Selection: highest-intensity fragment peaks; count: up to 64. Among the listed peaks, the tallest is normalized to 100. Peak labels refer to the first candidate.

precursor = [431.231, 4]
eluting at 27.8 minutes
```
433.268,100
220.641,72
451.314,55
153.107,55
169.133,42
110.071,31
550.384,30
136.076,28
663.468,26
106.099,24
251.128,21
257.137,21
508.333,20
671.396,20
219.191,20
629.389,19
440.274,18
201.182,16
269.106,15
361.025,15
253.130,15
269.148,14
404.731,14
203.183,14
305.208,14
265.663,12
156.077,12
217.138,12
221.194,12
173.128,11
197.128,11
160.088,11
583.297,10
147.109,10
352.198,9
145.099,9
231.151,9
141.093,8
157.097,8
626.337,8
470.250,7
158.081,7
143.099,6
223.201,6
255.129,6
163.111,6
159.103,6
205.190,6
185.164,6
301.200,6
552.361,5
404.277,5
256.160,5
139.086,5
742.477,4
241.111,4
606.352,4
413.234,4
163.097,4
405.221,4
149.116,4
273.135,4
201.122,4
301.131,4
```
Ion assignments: {"451.31": "y1 +K(+304.21)", "508.33": "y2 +G", "671.40": "y3 +Y", "404.73": "y4++ +H", "470.25": "y5++ +M", "583.30": "b2 +(+304.21)-YD", "440.27": "a1", "110.07": "immonium H", "136.08": "immonium Y", "305.21": "intact tag"}
Putative peptide: (+304.21)-YDSIMHYGK(+304.21)
Match confidence: 99%
Protein match: Metalloendopeptidase (C7M84_016044, A0A423SP21) | Taxon: Penaeus vannamei

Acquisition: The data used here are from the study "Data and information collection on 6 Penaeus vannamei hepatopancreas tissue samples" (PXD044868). The sample comes from Penaeus vannamei. Digestion was done with trypsin. Source instrument: Q Exactive HF.